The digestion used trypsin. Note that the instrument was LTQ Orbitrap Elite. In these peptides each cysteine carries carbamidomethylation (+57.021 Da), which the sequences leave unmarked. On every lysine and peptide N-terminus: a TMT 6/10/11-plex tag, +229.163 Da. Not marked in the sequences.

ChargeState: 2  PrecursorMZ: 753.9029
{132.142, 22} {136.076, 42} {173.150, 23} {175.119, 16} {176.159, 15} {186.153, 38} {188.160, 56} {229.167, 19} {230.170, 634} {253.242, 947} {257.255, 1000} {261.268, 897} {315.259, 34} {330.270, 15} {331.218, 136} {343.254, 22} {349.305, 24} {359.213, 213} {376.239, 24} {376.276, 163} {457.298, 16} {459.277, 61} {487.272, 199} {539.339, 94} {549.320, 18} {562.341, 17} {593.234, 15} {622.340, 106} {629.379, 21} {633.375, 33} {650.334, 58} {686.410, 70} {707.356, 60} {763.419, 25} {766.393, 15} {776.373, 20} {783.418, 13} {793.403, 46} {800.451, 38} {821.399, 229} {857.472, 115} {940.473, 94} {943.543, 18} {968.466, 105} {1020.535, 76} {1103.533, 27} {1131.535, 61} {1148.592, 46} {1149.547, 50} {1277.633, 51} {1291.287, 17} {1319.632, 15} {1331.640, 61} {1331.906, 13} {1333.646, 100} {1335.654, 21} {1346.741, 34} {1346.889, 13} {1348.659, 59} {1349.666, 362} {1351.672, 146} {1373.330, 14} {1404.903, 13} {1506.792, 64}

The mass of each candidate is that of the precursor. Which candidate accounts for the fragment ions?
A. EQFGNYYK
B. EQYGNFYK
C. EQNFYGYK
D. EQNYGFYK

Answer B: EQYGNFYK.

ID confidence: near certain
Assignments: 136.076 imm(Y), 230.170 cleaved tag, 331.218 a1, 359.213 b1, 376.276 y1, 459.277 a2, 487.272 b2, 539.339 y2, 622.340 a3, 650.334 b3, 686.410 y3, 707.356 b4, 783.418 y4-NH3, 793.403 a5, 800.451 y4, 821.399 b5, 857.472 y5, 940.473 a6, 968.466 b6, 1020.535 y6, 1103.533 a7, 1131.535 b7, 1148.592 y7, 1506.792 prec